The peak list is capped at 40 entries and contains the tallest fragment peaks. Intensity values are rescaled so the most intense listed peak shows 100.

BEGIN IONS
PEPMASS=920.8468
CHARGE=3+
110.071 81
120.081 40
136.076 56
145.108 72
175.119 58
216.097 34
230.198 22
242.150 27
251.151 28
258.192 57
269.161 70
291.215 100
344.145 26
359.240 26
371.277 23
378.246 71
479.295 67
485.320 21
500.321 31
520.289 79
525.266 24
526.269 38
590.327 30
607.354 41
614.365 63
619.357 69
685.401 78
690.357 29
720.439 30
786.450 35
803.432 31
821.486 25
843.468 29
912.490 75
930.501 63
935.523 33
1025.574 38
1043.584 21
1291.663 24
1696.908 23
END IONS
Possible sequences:
1. [+144.1021]-LLNEATGSLLDDVQLVNTLQTSK[+144.1021], 99%
Formula: C114[13C]6H206N30[15N]2O41
Calculated mass: 2759.5160 Da
Intensity explained: 60%
Bond coverage: 16 of 22
Taxon: Mus musculus
Peak labels: 145.108 cleaved tag; 216.097 internal-NT; 230.198 a(1)+; 242.150 internal-QL; 258.192 b(1)+; 291.215 y(1)+; 344.145 internal-LDD; 371.277 b(2)+; 378.246 y(2)+; 479.295 y(3)+; 485.320 b(3)+; 590.327 y(4)-NH3+; 607.354 y(4)+; 614.365 b(4)+; 685.401 b(5)+; 720.439 y(5)+; 786.450 b(6)+; 821.486 y(6)+; 843.468 b(7)+; 912.490 b(8)-H2O+; 930.501 b(8)+; 935.523 y(7)+; 1025.574 b(9)-H2O+; 1043.584 b(9)+

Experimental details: Organism(s): Mus musculus. Sample details: material: sperm; itraq mix: Cmtm4 knockout and wild type. Protein digestion was performed with trypsin. Source instrument: Q Exactive.